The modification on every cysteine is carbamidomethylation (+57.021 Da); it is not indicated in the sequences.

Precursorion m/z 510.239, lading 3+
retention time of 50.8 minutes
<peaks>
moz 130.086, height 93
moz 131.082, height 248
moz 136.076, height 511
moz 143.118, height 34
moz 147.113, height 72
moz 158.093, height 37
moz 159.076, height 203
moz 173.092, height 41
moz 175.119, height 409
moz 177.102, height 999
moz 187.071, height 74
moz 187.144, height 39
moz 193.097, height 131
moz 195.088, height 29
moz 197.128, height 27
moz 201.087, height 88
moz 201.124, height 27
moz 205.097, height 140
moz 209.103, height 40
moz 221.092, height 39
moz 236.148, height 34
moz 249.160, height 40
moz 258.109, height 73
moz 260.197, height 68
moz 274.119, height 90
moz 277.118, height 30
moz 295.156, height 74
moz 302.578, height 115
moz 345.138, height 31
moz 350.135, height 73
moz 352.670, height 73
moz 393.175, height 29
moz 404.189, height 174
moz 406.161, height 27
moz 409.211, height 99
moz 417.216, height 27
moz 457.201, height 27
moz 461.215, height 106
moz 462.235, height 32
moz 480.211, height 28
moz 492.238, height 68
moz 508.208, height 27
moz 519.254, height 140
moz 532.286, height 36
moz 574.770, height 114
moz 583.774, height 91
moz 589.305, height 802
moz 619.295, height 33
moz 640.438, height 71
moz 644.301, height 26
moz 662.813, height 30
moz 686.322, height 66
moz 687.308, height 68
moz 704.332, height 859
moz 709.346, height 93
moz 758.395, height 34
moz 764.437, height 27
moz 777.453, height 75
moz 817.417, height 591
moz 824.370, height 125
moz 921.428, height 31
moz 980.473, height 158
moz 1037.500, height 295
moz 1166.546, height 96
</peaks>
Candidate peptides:
- GFSAEGYIDGKNDR [0.99]
Modified residues: none
Chemical formula: C65H97N19O24
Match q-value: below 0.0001
Source protein: 3-oxoacyl-[acyl-carrier-protein] synthase I, chloroplastic (KK1_028632, A0A151S4B4)
Annotation:
<peaks>
moz 130.086, height 93, id n/a
moz 131.082, height 248, id internal-SA-CO
moz 136.076, height 511, id Y immonium
moz 143.118, height 34, id n/a
moz 147.113, height 72, id n/a
moz 158.093, height 37, id y1-NH3
moz 159.076, height 203, id internal-SA
moz 173.092, height 41, id internal-AE-CO
moz 175.119, height 409, id y1
moz 177.102, height 999, id a2
moz 187.071, height 74, id internal-EG
moz 187.144, height 39, id n/a
moz 193.097, height 131, id internal-GY-CO
moz 195.088, height 29, id n/a
moz 197.128, height 27, id n/a
moz 201.087, height 88, id internal-AE
moz 201.124, height 27, id n/a
moz 205.097, height 140, id b2
moz 209.103, height 40, id n/a
moz 221.092, height 39, id internal-GY
moz 236.148, height 34, id n/a
moz 249.160, height 40, id n/a
moz 258.109, height 73, id internal-AEG
moz 260.197, height 68, id n/a
moz 274.119, height 90, id b3-H2O
moz 277.118, height 30, id n/a
moz 295.156, height 74, id y5^2+
moz 302.578, height 115, id n/a
moz 345.138, height 31, id internal-SAEG
moz 350.135, height 73, id internal-EGY
moz 352.670, height 73, id y6^2+
moz 393.175, height 29, id n/a
moz 404.189, height 174, id y3
moz 406.161, height 27, id n/a
moz 409.211, height 99, id y7^2+
moz 417.216, height 27, id n/a
moz 457.201, height 27, id n/a
moz 461.215, height 106, id n/a
moz 462.235, height 32, id n/a
moz 480.211, height 28, id n/a
moz 492.238, height 68, id n/a
moz 508.208, height 27, id n/a
moz 519.254, height 140, id y9^2+
moz 532.286, height 36, id y4
moz 574.770, height 114, id y10-H2O^2+
moz 583.774, height 91, id y10^2+
moz 589.305, height 802, id y5
moz 619.295, height 33, id y11^2+
moz 640.438, height 71, id n/a
moz 644.301, height 26, id n/a
moz 662.813, height 30, id y12^2+
moz 686.322, height 66, id y6-H2O
moz 687.308, height 68, id y6-NH3
moz 704.332, height 859, id y6
moz 709.346, height 93, id n/a
moz 758.395, height 34, id n/a
moz 764.437, height 27, id n/a
moz 777.453, height 75, id n/a
moz 817.417, height 591, id y7
moz 824.370, height 125, id n/a
moz 921.428, height 31, id n/a
moz 980.473, height 158, id y8
moz 1037.500, height 295, id y9
moz 1166.546, height 96, id y10
</peaks>

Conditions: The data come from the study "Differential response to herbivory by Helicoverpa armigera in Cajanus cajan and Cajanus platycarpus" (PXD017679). Sample organism: Cajanus cajan. Recorded for this sample: material: leaf. Enzyme: trypsin. Spectra were acquired on Q Exactive HF.